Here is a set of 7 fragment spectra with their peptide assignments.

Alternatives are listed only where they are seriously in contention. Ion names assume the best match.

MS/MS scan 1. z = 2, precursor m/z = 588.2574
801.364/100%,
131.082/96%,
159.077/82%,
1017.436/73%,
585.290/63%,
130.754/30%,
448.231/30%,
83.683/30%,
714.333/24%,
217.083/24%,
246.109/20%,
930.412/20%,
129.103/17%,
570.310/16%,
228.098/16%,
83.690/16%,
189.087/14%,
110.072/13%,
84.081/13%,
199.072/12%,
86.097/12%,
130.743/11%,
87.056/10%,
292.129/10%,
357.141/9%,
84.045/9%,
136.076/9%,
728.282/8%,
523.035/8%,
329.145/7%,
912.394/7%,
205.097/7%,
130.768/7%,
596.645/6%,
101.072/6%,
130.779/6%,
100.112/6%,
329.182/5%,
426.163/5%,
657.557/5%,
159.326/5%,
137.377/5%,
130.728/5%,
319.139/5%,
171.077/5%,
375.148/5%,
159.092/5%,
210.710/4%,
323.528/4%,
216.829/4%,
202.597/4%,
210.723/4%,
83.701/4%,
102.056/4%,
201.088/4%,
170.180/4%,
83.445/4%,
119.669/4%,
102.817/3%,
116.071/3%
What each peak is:
y1 205.10
y2 292.13
y3 448.23
y4 585.29
y5 714.33
y6 801.36
y7 930.41
y8 1017.44
b2 159.08
b3 246.11
b4 375.15
b7 728.28
y7-H2O 912.39
b3-H2O 228.10
b4-H2O 357.14
a2 131.08
internal SE-CO 189.09
internal SE-H2O 199.07
internal SE 217.08
imm(E-H2O) 84.05
imm(E) 102.06
imm(H) 110.07
imm(W) 159.09
Possible peptides:
#1 SASESEHRSW, 99%
Chemical formula: C48H70N16O19; Calculated monoisotopic mass: 1174.5003 Da; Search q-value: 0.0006

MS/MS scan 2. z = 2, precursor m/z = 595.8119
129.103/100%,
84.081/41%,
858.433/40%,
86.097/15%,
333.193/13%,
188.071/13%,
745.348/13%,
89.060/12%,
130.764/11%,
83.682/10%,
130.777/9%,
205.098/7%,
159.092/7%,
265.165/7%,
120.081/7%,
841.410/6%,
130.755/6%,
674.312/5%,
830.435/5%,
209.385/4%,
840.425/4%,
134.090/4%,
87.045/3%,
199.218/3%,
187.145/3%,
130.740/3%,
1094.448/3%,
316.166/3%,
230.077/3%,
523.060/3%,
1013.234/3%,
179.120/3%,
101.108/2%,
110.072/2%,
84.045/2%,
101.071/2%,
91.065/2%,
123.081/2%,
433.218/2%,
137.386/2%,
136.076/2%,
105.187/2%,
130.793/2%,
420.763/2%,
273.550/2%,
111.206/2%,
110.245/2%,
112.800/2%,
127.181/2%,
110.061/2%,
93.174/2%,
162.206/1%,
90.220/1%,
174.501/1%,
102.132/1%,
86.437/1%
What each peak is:
y1 205.10
y2 333.19
b6 674.31
b7 745.35
b8 858.43
y2-NH3 316.17
b8-H2O 840.43
b8-NH3 841.41
a1 101.11
a8 830.44
imm(Q-NH3) 84.05
imm(K-NH3) 84.08
imm(L/I) 86.10
imm(Q) 101.07
imm(W) 159.09
Possible peptides:
#1 KSNQTDAIKW, 90%
Chemical formula: C52H83N15O17; Calculated monoisotopic mass: 1189.6091 Da; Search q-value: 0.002

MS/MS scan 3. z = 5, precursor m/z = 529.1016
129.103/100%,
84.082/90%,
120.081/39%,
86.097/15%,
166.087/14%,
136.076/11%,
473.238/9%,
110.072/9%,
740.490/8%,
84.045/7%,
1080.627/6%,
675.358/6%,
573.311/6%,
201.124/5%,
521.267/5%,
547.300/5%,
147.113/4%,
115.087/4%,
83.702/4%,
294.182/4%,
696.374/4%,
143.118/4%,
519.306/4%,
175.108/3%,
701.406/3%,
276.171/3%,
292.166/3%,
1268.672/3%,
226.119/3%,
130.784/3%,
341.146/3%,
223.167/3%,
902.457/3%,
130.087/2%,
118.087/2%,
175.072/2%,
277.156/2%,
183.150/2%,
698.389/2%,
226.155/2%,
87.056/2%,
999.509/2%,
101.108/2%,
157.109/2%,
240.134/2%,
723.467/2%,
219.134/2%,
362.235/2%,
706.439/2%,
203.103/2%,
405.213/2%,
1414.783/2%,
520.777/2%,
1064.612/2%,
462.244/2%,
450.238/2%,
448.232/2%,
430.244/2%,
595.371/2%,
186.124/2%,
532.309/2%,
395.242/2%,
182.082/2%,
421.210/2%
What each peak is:
y1 166.09
y2 294.18
y5 698.39
b2^2+ 129.10
b6 740.49
b9 1080.63
y2-H2O 276.17
y2-NH3 277.16
b6-NH3 723.47
b6-NH3^2+ 362.24
b9-NH3^2+ 532.31
a1 101.11
internal QP 226.12
internal KY 292.17
internal PQD 341.15
internal KEF 405.21
internal YKE 421.21
imm(E-H2O) 84.05
imm(K-NH3) 84.08
imm(F) 120.08
imm(Y) 136.08
Possible peptides:
#1 KKRKAQPQDSRGGSKKYKEFKF, 90%
Chemical formula: C118H193N37O32; Calculated monoisotopic mass: 2640.4612 Da; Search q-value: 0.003

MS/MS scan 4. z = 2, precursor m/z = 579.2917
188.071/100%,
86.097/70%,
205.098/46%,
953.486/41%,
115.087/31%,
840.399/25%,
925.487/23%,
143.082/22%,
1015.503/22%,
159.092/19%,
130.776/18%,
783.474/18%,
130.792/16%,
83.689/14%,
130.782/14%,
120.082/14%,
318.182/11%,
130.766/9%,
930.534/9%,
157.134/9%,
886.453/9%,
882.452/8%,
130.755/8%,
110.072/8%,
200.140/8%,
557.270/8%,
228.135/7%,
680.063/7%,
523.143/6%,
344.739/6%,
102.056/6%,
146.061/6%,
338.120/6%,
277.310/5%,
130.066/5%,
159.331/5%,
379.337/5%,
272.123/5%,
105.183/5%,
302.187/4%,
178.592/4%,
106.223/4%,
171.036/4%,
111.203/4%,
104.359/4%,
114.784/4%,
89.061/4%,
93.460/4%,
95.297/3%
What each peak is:
y1 205.10
y2 318.18
y6 886.45
y7 1015.50
b2 143.08
b3 272.12
b5 557.27
b7 840.40
b8 953.49
a2 115.09
a8 925.49
imm(L/I) 86.10
imm(E) 102.06
imm(W) 159.09
Possible peptides:
#1 AAEERPWLW, 99%
Chemical formula: C55H76N14O14; Calculated monoisotopic mass: 1156.5665 Da; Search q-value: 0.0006

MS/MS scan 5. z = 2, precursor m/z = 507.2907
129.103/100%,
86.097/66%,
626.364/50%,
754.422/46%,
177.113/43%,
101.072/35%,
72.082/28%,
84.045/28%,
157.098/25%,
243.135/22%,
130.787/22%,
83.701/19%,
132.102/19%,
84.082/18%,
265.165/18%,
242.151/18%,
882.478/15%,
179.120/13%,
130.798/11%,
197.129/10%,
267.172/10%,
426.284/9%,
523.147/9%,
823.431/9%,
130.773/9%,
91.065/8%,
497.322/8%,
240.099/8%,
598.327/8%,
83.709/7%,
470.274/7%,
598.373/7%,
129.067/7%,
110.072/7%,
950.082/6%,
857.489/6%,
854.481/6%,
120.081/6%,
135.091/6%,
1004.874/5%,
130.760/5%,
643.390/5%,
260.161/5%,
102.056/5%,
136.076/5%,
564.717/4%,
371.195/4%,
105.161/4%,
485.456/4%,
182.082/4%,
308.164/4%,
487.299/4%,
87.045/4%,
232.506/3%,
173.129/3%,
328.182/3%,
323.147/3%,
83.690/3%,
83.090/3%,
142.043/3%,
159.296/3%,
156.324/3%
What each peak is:
y1 132.10
y2 260.16
y7 857.49
b2 157.10
b4 426.28
b5 497.32
b6 626.36
b7 754.42
b8 882.48
y2-H2O 242.15
y2-NH3 243.14
y3-NH3 371.20
y8-NH3^2+ 470.27
a2 129.10
a6 598.37
a8 854.48
imm(V) 72.08
imm(E-H2O) 84.05
imm(L/I) 86.10
imm(Q) 101.07
imm(E) 102.06
Possible peptides:
#1 GVLRAEQQI, 99%
Chemical formula: C43H76N14O14; Calculated monoisotopic mass: 1012.5665 Da; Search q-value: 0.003

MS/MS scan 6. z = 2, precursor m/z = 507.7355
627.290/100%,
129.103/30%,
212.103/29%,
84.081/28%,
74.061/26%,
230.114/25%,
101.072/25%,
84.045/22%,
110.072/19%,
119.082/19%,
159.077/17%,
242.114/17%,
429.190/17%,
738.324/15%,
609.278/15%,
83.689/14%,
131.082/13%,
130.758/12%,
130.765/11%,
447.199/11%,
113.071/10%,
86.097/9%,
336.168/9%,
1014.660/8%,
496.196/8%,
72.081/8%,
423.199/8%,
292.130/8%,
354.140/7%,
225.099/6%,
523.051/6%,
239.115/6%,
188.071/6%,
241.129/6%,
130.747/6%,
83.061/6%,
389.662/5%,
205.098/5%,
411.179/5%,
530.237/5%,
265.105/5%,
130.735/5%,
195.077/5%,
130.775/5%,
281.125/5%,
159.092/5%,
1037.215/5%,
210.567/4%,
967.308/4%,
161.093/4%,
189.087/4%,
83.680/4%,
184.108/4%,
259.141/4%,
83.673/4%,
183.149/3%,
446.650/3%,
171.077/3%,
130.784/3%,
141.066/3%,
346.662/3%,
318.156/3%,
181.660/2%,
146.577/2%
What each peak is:
y1 205.10
y2 292.13
y3 429.19
y4 530.24
y5 627.29
b2 159.08
y3-H2O 411.18
y5-H2O 609.28
y6-NH3 738.32
b2-H2O 141.07
b3-H2O 242.11
a2 131.08
internal PTH-H2O 318.16
internal PTH 336.17
internal PTHS 423.20
imm(T) 74.06
imm(Q-NH3) 84.05
imm(Q) 101.07
imm(H) 110.07
imm(W) 159.09
Possible peptides:
#1 ASTQPTHSW, 99%
Chemical formula: C44H63N13O15; Calculated monoisotopic mass: 1013.4567 Da; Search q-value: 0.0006

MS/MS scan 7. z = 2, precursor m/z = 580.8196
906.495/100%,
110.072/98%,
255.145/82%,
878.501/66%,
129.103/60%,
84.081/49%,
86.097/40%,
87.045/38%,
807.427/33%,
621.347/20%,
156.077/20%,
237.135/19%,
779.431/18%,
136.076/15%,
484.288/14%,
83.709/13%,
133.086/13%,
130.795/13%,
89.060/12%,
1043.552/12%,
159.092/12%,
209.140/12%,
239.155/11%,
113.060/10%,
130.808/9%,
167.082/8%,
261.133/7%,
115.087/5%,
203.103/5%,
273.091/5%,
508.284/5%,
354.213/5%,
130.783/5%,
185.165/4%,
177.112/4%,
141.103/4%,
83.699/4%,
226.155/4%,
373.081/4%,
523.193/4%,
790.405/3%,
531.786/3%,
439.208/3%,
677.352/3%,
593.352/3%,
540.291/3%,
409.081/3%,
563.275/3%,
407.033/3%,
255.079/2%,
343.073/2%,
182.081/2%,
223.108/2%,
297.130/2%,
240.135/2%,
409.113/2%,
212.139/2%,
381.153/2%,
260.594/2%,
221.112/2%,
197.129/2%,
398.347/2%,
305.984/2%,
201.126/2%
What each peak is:
y2 255.15
y3 354.21
y4 540.29
y5 677.35
b4 484.29
b5 621.35
b6 807.43
b7 906.50
b8 1043.55
y2-H2O 237.14
b6-NH3 790.41
a2 185.17
a5 593.35
a6 779.43
a7 878.50
imm(L/I) 86.10
imm(H) 110.07
imm(W) 159.09
Possible peptides:
#1 IVRDHWVHV, 99%
Chemical formula: C54H81N17O12; Calculated monoisotopic mass: 1159.6251 Da; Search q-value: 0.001

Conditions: The biological material was derived from Homo sapiens. Protease: none. The mass spectrometer used for acquisition was Q Exactive HF.